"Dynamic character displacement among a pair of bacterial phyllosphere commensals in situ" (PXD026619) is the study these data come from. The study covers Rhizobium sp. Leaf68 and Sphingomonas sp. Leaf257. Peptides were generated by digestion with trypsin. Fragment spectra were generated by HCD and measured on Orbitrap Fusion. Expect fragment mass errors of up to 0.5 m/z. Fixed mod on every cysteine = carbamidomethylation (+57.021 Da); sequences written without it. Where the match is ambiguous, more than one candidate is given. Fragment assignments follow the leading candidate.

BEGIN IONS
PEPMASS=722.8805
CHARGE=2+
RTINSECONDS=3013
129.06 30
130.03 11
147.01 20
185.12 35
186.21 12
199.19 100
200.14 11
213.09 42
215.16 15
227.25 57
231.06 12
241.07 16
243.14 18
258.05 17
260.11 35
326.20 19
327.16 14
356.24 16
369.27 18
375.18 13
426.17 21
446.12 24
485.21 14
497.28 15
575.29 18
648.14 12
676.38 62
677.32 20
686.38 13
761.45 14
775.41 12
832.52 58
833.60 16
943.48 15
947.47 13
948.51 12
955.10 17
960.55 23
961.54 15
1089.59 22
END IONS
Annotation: 129.06 (y1-H2O) | 147.01 (y1) | 199.19 (a2) | 227.25 (b2) | 260.11 (y2) | 356.24 (b3) | 375.18 (y3) | 485.21 (b4) | 575.29 (y5) | 676.38 (y6) | 677.32 (y6 isotope) | 775.41 (y7) | 832.52 (y8) | 833.60 (y8 isotope) | 943.48 (y9-NH3) | 960.55 (y9) | 961.54 (y9 isotope) | 1089.59 (y10)
Best candidate: LLEEQGVTEADLK
Confidence: almost certain
Mass error: +0.5 ppm; Intensity explained: 59%; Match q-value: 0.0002; Protein: Pyruvate dehydrogenase E1 component subunit alpha (pdhA, A0A147J320); Position in protein: 298-310; Neutral mass: 1443.746 Da